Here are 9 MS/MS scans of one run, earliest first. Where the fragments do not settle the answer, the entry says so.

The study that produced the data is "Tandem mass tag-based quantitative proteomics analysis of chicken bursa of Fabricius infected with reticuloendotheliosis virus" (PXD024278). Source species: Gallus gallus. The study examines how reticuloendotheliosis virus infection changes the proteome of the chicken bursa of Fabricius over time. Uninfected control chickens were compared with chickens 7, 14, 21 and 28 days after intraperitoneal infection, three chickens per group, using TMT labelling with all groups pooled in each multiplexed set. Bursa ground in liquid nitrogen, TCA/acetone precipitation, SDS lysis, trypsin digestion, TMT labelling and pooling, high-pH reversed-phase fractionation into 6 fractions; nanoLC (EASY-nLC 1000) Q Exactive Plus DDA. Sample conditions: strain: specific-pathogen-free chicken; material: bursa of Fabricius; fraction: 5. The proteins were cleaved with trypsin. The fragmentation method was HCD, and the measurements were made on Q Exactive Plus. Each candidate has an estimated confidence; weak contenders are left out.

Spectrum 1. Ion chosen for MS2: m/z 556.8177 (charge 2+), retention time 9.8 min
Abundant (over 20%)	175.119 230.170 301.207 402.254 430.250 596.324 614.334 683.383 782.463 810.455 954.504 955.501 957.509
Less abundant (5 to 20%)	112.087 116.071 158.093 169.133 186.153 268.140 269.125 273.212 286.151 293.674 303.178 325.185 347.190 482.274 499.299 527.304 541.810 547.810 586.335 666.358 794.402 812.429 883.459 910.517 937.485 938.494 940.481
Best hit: [TMT6plex]-AEPSPVQR
P(correct): 99%
Elemental formula: C45[13C]4H82N13[15N]O15
Backbone bonds with an ion: 6 of 7
Interpreted peaks: 175.119 [y1], 303.178 [y2], 499.299 [y4], 586.335 [y5], 683.383 [y6], 812.429 [y7], 301.207 [b1], 430.250 [b2], 527.304 [b3], 614.334 [b4], 810.455 [b6], 158.093 [y1-17], 286.151 [y2-17], 482.274 [y4-17], 666.358 [y6-17], 596.324 [b4-18], 273.212 [a1], 402.254 [a2], 782.463 [a6], 547.810 [precursor-18^2], 325.185 [int. PVQ], 112.087 [imm R-17], 230.170 [whole tag]

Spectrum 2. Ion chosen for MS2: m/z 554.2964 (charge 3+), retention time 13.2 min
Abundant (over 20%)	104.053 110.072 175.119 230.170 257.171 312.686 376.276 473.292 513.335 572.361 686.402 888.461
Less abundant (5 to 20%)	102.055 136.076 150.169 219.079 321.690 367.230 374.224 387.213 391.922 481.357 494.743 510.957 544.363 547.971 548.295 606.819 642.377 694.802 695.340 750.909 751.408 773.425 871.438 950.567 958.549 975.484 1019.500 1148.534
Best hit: [TMT6plex]-GSVVNSDMEHK[TMT6plex]
P(correct): 99%
Elemental formula: C64[13C]8H119N17[15N]2O23S
Backbone bonds with an ion: 8 of 10
Interpreted peaks: 376.276 [y1], 513.335 [y2], 257.171 [y2^2], 642.377 [y3], 321.690 [y3^2], 387.213 [y4^2], 975.484 [y6], 374.224 [b2], 473.292 [b3], 572.361 [b4], 686.402 [b5], 888.461 [b7], 1019.500 [b8], 1148.534 [b9], 312.686 [y3-18^2], 871.438 [b7-17], 544.363 [a4], 548.295 [precursor-18^3], 102.055 [imm E], 104.053 [imm M], 110.072 [imm H], 230.170 [whole tag]

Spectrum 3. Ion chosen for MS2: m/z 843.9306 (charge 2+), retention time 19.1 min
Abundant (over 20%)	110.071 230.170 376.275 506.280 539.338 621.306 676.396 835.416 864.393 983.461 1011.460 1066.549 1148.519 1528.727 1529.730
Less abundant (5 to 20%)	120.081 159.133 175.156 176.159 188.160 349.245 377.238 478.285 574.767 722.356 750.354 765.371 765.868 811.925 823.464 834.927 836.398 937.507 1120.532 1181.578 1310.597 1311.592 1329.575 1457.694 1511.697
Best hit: [TMT6plex]-FEDENFHYK[TMT6plex]
P(correct): 99%
Elemental formula: C73[13C]8H113N15[15N]2O22
Backbone bonds with an ion: 8 of 8
Interpreted peaks: 376.275 [y1], 539.338 [y2], 676.396 [y3], 823.464 [y4], 937.507 [y5], 1066.549 [y6], 1181.578 [y7], 377.238 [b1], 506.280 [b2], 621.306 [b3], 750.354 [b4], 864.393 [b5], 1011.460 [b6], 1148.519 [b7], 574.767 [b7^2], 1311.592 [b8], 349.245 [a1], 478.285 [a2], 722.356 [a4], 836.398 [a5], 983.461 [a6], 834.927 [precursor-18^2], 835.416 [precursor-17^2], 110.071 [imm H], 120.081 [imm F], 230.170 [whole tag]

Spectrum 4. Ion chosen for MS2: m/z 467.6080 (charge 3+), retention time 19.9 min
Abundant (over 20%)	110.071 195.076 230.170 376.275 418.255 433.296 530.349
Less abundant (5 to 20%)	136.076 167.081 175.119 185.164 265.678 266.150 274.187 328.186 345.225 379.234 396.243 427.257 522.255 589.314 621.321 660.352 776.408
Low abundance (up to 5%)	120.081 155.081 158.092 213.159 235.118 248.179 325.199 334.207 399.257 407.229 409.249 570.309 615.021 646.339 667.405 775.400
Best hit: [TMT6plex]-M[Oxidation]IMLGYAK[TMT6plex]
P(correct): 25%
Close rivals: [TMT6plex]-MIM[Oxidation]LGYAK[TMT6plex] [15%]; something unlisted [60%]
Interpreted peaks, taking the likeliest candidate: 376.275 [y1], 667.405 [y4], 334.207 [y4^2], 621.321 [b3], 136.076 [imm Y], 230.170 [whole tag]

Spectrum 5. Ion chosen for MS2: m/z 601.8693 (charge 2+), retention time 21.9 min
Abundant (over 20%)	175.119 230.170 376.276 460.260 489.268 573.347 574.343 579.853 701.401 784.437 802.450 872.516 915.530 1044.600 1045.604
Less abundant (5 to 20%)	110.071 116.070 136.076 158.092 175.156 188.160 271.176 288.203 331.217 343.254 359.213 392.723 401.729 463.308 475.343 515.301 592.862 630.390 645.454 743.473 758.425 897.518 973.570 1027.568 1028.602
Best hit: [TMT6plex]-TELQTIIR
P(correct): 99%
Elemental formula: C50[13C]4H96N13[15N]O16
Backbone bonds with an ion: 7 of 7
Interpreted peaks: 175.119 [y1], 288.203 [y2], 630.390 [y5], 743.473 [y6], 872.516 [y7], 331.217 [b1], 460.260 [b2], 573.347 [b3], 701.401 [b4], 802.450 [b5], 915.530 [b6], 158.092 [y1-17], 271.176 [y2-17], 784.437 [b5-18], 897.518 [b6-18], 592.862 [precursor-18^2], 230.170 [whole tag]

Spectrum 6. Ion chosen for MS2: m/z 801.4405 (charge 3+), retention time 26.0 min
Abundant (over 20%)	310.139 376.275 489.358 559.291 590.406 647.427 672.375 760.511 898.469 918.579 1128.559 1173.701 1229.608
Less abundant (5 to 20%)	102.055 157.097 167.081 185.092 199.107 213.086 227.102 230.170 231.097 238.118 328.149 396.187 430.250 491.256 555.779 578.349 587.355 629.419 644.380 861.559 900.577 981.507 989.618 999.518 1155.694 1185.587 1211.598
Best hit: [TMT6plex]-AEELPETETPSAGTLGTLK[TMT6plex]
P(correct): 99%
Elemental formula: C99[13C]8H178N22[15N]2O37
Backbone bonds with an ion: 15 of 18
Interpreted peaks: 376.275 [y1], 489.358 [y2], 590.406 [y3], 647.427 [y4], 760.511 [y5], 861.559 [y6], 918.579 [y7], 989.618 [y8], 1173.701 [y10], 587.355 [y10^2], 430.250 [b2], 559.291 [b3], 672.375 [b4], 898.469 [b6], 999.518 [b7], 1128.559 [b8], 1229.608 [b9], 629.419 [y4-18], 900.577 [y7-18], 1155.694 [y10-18], 578.349 [y10-18^2], 981.507 [b7-18], 1211.598 [b9-18], 644.380 [a4], 157.097 [int. PS-28], 167.081 [int. PS-18], 185.092 [int. PS], 199.107 [int. TP], 213.086 [int. ET-18], 227.102 [int. PE], 231.097 [int. ET], 310.139 [int. PET-18], 328.149 [int. PET], 102.055 [imm E], 230.170 [whole tag]

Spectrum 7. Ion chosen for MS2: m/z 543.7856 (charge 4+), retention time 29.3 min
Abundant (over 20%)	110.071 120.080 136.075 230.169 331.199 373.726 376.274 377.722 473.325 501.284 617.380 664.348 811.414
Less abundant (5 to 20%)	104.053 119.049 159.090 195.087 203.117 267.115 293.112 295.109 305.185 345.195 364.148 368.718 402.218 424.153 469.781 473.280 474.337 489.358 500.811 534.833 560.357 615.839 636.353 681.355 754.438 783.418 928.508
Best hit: [TMT6plex]-DGVYFMYEALHGSPK[TMT6plex]
P(correct): 99%
Elemental formula: C95[13C]8H152N20[15N]2O27S
Backbone bonds with an ion: 12 of 14
Interpreted peaks: 376.274 [y1], 473.325 [y2], 560.357 [y3], 617.380 [y4], 754.438 [y5], 377.722 [y5^2], 469.781 [y7^2], 615.839 [y9^2], 681.355 [y10^2], 345.195 [b1], 402.218 [b2], 501.284 [b3], 664.348 [b4], 811.414 [b5], 368.718 [y5-18^2], 636.353 [a4], 783.418 [a5], 195.087 [int. HG], 267.115 [int. MY-28], 293.112 [int. YE], 295.109 [int. MY], 364.148 [int. YEA], 424.153 [int. MYE], 104.053 [imm M], 110.071 [imm H], 120.080 [imm F], 136.075 [imm Y], 230.169 [whole tag]

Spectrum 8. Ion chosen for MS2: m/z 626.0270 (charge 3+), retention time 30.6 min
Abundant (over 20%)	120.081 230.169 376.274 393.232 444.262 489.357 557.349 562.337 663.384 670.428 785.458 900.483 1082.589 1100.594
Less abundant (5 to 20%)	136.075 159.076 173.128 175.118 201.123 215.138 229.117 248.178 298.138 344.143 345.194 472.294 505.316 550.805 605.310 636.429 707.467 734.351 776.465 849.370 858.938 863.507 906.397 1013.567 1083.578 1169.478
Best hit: [TMT6plex]-DVILDDLSITGEK[TMT6plex]
P(correct): 99%
Elemental formula: C77[13C]8H144N16[15N]2O28
Backbone bonds with an ion: 12 of 12
Interpreted peaks: 376.274 [y1], 505.316 [y2], 562.337 [y3], 663.384 [y4], 776.465 [y5], 863.507 [y6], 345.194 [b1], 444.262 [b2], 557.349 [b3], 670.428 [b4], 785.458 [b5], 900.483 [b6], 1013.567 [b7], 1100.594 [b8], 1082.589 [b8-18], 159.076 [int. TG], 173.128 [int. LS-28], 201.123 [int. LS], 215.138 [int. IT], 229.117 [int. LD], 344.143 [int. LDD], 230.169 [whole tag]

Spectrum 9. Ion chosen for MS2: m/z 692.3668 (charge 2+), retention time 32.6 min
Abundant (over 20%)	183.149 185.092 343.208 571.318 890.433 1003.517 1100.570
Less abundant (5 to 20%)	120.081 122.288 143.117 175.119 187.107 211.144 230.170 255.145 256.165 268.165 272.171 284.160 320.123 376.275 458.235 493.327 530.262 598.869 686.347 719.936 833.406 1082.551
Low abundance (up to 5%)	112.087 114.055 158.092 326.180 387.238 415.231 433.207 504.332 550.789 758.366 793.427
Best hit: [Acetyl]-AAVPLGFDIDAPR
P(correct): 99%
Elemental formula: C63H98N16O19
Backbone bonds with an ion: 12 of 12
Interpreted peaks: 175.119 [y1], 272.171 [y2], 343.208 [y3], 458.235 [y4], 571.318 [y5], 686.347 [y6], 833.406 [y7], 890.433 [y8], 1003.517 [y9], 1100.570 [y10], 550.789 [y10^2], 114.055 [b1], 185.092 [b2], 284.160 [b3], 158.092 [y1-17], 255.145 [y2-17], 326.180 [y3-17], 1082.551 [y10-18], 256.165 [a3], 183.149 [int. PL-28], 211.144 [int. PL], 268.165 [int. AVP], 320.123 [int. GFD], 415.231 [int. PLGF], 433.207 [int. LGFD], 530.262 [int. PLGFD], 112.087 [imm R-17], 120.081 [imm F]